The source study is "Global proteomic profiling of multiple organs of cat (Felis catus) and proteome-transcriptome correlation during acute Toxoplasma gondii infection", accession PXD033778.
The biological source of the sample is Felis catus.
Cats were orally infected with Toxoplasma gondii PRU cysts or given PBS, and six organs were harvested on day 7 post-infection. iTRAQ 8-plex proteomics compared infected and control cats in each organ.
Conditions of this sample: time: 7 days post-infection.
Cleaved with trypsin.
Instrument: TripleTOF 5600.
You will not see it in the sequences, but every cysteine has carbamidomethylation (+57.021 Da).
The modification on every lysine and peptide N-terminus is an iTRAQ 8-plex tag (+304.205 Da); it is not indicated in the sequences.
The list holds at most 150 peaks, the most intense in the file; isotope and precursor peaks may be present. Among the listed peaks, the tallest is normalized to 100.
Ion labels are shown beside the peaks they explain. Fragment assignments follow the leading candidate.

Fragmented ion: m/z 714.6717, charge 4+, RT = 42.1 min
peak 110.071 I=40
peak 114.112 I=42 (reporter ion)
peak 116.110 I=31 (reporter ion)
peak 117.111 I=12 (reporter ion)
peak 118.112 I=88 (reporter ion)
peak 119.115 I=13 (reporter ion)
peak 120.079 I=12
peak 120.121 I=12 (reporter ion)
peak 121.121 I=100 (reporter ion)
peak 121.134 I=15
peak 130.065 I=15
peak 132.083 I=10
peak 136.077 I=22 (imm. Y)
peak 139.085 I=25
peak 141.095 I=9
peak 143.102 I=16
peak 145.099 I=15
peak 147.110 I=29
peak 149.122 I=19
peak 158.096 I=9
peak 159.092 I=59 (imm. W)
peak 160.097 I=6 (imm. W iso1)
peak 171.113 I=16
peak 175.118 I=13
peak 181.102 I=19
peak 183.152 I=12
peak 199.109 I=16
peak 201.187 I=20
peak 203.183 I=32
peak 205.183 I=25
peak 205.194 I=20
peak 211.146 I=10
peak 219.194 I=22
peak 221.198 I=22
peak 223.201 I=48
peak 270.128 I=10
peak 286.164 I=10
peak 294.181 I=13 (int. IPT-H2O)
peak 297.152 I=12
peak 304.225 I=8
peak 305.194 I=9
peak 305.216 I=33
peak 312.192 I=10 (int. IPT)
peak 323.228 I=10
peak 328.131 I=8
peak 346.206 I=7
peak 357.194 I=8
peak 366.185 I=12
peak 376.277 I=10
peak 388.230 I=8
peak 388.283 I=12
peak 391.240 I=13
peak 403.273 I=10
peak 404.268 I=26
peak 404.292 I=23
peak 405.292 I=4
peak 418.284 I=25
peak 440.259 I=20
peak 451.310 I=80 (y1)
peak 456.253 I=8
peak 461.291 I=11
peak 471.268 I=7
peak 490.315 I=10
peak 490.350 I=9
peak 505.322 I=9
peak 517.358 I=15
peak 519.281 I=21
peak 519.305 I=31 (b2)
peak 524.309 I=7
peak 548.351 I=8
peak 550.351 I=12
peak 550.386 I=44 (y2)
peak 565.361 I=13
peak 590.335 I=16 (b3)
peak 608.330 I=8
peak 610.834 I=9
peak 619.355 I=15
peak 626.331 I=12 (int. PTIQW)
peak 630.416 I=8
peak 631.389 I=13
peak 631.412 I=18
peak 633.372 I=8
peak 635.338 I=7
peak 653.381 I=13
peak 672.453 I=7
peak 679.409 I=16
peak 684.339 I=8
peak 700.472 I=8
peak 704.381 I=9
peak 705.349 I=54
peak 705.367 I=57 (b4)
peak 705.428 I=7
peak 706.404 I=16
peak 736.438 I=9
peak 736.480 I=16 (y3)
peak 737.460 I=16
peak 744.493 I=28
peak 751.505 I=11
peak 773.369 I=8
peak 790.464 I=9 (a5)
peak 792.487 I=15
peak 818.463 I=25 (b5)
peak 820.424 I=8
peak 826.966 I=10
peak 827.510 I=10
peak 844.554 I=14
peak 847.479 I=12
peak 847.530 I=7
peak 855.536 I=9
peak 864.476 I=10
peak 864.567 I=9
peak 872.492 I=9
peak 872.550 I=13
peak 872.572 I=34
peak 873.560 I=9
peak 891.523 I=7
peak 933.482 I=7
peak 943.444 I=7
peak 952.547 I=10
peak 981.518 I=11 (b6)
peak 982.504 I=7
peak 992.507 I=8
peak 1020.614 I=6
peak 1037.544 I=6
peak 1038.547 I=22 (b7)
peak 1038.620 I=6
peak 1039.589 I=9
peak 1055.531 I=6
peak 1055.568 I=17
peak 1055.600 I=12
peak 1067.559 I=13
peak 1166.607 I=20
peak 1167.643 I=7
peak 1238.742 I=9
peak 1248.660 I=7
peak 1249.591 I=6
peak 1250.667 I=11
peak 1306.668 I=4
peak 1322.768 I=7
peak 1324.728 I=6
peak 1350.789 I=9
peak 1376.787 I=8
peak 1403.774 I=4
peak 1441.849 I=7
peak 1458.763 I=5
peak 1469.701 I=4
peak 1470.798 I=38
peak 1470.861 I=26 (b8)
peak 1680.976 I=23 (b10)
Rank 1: VDADIYGKPIPTIQWVK
Posterior probability: 99%
Modified residues: only the fixed ones
Calculated mass: 2854.6725 Da
Source protein: Titin (TTN, A0ABI8A553)
Residues: 24706-24722
Precursor neutral mass: 2854.658 Da